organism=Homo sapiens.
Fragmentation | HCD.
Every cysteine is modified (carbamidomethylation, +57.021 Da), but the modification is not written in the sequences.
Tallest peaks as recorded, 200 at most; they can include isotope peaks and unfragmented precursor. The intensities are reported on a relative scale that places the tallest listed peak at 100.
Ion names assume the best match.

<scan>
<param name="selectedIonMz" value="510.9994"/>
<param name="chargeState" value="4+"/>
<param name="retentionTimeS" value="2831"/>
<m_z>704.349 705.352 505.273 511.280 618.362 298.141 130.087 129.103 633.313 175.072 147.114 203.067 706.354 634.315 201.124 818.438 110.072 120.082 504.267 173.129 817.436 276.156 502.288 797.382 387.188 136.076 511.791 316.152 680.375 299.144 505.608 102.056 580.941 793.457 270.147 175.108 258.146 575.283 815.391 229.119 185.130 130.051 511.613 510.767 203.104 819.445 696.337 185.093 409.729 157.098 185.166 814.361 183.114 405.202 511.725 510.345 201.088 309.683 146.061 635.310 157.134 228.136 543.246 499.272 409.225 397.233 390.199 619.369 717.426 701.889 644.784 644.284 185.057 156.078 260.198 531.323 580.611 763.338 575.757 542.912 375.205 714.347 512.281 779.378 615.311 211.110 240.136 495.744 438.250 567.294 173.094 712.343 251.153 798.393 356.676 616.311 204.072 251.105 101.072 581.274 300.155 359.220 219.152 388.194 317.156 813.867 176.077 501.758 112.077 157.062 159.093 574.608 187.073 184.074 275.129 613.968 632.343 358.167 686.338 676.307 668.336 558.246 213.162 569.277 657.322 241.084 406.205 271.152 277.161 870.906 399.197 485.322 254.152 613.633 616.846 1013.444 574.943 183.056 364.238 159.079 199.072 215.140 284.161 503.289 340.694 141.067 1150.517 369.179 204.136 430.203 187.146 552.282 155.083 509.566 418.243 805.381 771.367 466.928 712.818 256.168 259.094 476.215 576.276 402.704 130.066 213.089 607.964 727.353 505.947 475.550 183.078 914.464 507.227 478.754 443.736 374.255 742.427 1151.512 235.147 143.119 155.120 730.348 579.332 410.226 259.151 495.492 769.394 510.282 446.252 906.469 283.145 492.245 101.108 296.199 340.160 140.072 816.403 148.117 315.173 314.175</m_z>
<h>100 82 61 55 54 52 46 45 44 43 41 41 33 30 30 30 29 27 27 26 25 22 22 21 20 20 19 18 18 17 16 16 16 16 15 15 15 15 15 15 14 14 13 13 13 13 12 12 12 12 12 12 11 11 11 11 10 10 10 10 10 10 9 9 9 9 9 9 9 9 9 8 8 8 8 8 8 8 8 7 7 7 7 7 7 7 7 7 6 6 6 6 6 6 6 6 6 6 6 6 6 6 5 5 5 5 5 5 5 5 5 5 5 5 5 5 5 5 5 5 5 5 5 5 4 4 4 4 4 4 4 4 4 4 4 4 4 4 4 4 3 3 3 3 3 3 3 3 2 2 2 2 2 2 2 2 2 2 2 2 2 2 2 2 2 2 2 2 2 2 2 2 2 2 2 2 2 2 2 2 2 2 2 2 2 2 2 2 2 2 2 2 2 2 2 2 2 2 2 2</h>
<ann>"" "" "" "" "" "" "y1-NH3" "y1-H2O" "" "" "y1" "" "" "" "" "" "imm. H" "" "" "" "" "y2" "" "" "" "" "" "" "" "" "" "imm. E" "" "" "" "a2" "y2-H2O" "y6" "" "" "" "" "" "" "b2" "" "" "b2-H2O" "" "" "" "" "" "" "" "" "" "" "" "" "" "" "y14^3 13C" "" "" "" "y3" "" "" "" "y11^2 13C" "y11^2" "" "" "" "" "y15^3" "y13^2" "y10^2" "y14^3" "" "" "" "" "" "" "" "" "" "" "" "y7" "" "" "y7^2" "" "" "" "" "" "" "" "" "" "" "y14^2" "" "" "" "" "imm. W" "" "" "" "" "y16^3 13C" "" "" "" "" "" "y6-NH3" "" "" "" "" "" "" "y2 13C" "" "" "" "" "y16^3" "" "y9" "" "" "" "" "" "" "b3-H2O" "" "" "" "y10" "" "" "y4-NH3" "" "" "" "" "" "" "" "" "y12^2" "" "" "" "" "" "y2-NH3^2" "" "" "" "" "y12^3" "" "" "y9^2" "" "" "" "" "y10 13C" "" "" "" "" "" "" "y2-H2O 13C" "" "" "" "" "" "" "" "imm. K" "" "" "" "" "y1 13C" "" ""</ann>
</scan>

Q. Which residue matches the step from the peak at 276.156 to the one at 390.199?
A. The gap comes to 114.043. The residue that fits is asparagine (N), residue mass 114.043.

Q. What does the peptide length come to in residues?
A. Length: 18 residues.

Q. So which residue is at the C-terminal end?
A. K (lysine).

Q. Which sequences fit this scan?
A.
  TTVLTTHHHWDHAGGNEK | 0.99

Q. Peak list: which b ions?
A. b2.

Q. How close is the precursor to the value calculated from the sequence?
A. The error is +6.0 ppm, given a calculated m/z of 510.9963.

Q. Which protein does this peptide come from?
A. Hydroxyacylglutathione hydrolase, mitochondrial (HAGH, Q16775), residues 96 to 113.